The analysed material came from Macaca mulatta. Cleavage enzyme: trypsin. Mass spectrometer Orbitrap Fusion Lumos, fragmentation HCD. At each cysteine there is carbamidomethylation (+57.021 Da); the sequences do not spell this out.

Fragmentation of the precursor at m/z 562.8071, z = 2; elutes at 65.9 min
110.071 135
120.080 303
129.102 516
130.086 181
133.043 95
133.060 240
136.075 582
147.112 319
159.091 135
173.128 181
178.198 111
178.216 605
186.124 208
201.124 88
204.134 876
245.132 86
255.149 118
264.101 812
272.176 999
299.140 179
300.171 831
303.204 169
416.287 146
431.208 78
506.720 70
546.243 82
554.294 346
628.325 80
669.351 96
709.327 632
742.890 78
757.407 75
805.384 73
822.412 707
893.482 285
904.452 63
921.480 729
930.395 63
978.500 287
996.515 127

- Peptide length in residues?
  Peptide length = 10 residues.

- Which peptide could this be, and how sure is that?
  NPRPEDLVGK
Probability: 0.99
Could also be: none found

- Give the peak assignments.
  m/z 147.112: y1
m/z 204.134: y2
m/z 303.204: y3
m/z 416.287: y4
m/z 757.407: y7
m/z 709.327: b6
m/z 822.412: b7
m/z 921.480: b8
m/z 978.500: b9
m/z 129.102: y1-H2O
m/z 130.086: y1-NH3
m/z 186.124: y2-H2O
m/z 805.384: b7-NH3
m/z 904.452: b8-NH3
m/z 893.482: a8
m/z 554.294: prec-NH3++

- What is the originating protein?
  Complement C3 (C3, H9EXI6), residues 313 to 322; the same sequence is also encoded elsewhere (other genes: 1).

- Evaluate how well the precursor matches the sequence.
  Error in ppm: +1.0 (calculated m/z 562.8066).

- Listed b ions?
  b6, b7, b8 and b9.

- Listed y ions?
  y1, y2, y3, y4 and y7.